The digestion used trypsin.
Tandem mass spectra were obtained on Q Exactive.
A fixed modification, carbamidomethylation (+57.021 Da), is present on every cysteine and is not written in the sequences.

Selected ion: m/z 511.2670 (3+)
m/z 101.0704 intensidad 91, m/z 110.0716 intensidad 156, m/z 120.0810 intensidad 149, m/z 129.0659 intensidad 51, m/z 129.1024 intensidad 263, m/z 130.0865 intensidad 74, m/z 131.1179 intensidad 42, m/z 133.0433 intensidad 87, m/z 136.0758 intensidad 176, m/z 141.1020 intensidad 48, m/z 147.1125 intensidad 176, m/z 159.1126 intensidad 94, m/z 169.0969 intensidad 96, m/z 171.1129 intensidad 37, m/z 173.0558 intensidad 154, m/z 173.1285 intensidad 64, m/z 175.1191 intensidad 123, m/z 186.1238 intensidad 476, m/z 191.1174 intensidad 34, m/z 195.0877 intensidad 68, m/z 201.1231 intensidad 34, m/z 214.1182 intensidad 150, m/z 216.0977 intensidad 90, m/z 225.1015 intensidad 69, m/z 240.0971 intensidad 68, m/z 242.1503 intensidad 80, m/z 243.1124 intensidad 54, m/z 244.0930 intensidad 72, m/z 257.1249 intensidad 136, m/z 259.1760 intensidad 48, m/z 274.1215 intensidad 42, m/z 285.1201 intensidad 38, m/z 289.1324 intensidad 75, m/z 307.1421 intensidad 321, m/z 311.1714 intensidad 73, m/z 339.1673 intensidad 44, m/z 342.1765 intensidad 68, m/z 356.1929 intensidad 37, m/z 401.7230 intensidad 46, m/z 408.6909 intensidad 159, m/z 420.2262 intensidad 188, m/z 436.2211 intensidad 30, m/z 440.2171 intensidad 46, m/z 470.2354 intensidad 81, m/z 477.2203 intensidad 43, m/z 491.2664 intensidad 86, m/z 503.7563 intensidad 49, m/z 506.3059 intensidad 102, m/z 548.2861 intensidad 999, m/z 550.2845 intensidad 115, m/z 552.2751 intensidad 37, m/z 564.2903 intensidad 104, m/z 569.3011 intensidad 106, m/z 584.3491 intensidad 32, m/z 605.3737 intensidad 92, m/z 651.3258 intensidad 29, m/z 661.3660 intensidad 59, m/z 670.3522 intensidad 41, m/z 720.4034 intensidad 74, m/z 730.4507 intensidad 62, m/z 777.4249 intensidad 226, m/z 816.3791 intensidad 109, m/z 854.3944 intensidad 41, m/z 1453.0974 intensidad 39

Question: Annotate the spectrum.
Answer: 147.1125 = y1+ +K, 307.1421 = y2+ +C, 420.2262 = y3+ +L, 491.2664 = y4+ +A, 548.2861 = y5+ +G, 661.3660 = y6+ +I, 214.1182 = b2+ +NV, 342.1765 = b3+ +Q, 470.2354 = b4+ +Q, 569.3011 = b5+ +V, 670.3522 = b6+ +T, 129.1024 = y1-H2O+, 130.0865 = y1-NH3+, 289.1324 = y2-H2O+, 651.3258 = y12-NH3++, 552.2751 = b5-NH3+, 854.3944 = b8-NH3+, 186.1238 = a2+, 129.0659 = int. GA, 171.1129 = int. IG, 173.1285 = int. VT-CO, 201.1231 = int. VT, 216.0977 = int. TN, 242.1503 = int. IGA, 257.1249 = int. QQ, 274.1215 = int. LC, 356.1929 = int. VQQ, 101.0704 = Q immonium, 133.0433 = C(cam) immonium

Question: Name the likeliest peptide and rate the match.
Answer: NVQQVTNSIGALCK
Certainty: 0.99

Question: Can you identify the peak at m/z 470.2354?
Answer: The annotation at m/z 470.2354 is b4+, which stands for the first 4 residues (NVQQ), charge 1+.

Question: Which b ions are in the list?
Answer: b2, b3, b4, b5 and b6.

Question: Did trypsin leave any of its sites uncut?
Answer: No missed cleavages.

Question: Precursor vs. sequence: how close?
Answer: The m/z should be 511.2681 in theory, so the error is -2.1 ppm.